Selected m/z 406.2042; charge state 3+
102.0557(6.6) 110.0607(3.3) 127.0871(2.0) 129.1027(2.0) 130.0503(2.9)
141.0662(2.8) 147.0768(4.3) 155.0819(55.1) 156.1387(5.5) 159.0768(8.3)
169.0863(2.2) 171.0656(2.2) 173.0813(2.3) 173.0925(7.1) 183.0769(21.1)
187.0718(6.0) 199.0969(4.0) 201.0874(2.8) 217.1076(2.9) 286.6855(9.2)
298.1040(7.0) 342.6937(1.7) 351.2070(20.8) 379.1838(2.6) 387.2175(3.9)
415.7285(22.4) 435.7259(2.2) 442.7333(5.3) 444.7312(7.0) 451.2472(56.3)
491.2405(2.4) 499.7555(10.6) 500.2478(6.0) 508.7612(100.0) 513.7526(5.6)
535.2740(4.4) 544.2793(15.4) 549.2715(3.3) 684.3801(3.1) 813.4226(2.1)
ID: EADAEERRLQ
Confidence in the match: 0.99
Modified residues: none
Formula: C48H81N17O20
Mass error: +5.2 ppm
Explained intensity: 74%
Backbone bonds with an ion: 7 of 9
Protein match: Neurosecretory protein VGF (Vgf, Q0VGU4)
Stretches of unproven order: R7-L9
What each peak is:
| m/z | ion |
|---|---|
| 147.08 | y1 |
| 286.69 | y4^2+ |
| 351.21 | y5^2+ |
| 415.73 | y6^2+ |
| 451.25 | y7^2+ |
| 508.76 | y8^2+ |
| 544.28 | y9^2+ |
| 201.09 | b2 |
| 130.05 | y1-NH3 |
| 684.38 | y5-NH3 |
| 342.69 | y5-NH3^2+ |
| 813.42 | y6-NH3 |
| 442.73 | y7-NH3^2+ |
| 499.76 | y8-H2O^2+ |
| 500.25 | y8-NH3^2+ |
| 535.27 | y9-H2O^2+ |
| 183.08 | b2-H2O |
| 298.10 | b3-H2O |
| 102.06 | a1 |
| 173.09 | a2 |
| 159.08 | internal AD-CO |
| 187.07 | internal AD |

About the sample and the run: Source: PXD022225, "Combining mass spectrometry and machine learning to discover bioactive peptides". This one is from Mus musculus. Recorded for this sample: material: brain; strain: C57BL/KS; genotype: Lepr db/+; health: lean control; time: age 15 weeks. The analysis was done without digesting the sample with a protease. Ions fragmented via HCD.